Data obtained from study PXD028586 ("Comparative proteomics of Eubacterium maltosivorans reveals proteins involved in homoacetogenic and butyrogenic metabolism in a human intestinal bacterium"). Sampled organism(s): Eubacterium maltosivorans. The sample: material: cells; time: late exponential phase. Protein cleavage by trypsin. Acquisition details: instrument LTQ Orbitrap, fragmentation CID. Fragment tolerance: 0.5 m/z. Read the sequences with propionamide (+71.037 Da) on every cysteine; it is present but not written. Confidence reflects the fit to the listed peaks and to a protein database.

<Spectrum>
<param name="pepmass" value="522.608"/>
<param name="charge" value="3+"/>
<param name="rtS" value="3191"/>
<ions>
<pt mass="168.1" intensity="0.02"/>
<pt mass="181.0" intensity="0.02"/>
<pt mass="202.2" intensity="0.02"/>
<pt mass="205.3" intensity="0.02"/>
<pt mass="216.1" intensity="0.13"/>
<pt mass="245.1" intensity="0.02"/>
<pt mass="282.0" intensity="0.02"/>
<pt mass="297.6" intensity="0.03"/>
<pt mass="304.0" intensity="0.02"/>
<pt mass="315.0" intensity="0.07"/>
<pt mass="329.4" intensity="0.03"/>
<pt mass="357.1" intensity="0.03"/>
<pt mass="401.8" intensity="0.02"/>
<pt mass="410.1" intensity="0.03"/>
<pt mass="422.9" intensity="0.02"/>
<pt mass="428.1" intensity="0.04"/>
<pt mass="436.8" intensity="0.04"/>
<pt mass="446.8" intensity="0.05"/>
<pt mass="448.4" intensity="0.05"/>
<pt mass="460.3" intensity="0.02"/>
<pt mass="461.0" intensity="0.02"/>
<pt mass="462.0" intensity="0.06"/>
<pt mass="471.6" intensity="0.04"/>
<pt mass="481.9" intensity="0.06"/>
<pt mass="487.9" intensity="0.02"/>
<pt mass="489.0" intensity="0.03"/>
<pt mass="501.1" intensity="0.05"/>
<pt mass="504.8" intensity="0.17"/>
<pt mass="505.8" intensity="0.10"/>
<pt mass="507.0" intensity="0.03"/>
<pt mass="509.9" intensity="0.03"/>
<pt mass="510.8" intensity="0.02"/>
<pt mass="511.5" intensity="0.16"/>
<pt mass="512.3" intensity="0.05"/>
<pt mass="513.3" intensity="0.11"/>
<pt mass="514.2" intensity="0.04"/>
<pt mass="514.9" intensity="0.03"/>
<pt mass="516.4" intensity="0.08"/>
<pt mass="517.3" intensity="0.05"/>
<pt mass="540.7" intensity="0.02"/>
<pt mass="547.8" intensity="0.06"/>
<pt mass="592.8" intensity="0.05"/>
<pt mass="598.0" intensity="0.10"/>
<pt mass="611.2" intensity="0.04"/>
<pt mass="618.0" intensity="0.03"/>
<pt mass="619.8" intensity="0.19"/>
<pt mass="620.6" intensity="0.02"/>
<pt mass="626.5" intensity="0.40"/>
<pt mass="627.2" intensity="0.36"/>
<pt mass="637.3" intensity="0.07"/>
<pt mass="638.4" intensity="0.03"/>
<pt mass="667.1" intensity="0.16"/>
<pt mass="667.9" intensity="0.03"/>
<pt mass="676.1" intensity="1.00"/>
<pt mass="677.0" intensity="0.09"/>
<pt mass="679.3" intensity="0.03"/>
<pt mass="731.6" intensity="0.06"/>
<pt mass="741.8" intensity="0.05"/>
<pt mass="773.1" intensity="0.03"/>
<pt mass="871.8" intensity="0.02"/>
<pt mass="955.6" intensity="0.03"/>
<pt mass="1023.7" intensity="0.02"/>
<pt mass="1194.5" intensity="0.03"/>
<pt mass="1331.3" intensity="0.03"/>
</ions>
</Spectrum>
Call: SQVGTMYGTLAKGPR
Confidence in the match: fairly high
PTMs: none
Formula: C67H112N20O21S
Calculated monoisotopic mass: 1564.8032 Da
Share of listed intensity explained: 43%
Bond coverage: 5 of 14
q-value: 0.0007
Protein match: NIF system FeS cluster assembly NifU N-terminal domain-containing protein (CPZ25_016670, A0A4P9CB76)
Position in protein: 149-163
Measured neutral mass: 1564.802 Da
Residues the ladder does not order: S1-Q2, T5-M6, Y7-K12, G13-R15
Peak labels:
| m/z | ion |
|---|---|
| 329.4 | y3 |
| 481.9 | y9^2 |
| 598.0 | y11^2 |
| 626.5 | y12^2 |
| 676.1 | y13^2 |
| 216.1 | b2 |
| 619.8 | b12^2 |
| 667.1 | y13-H2O^2 |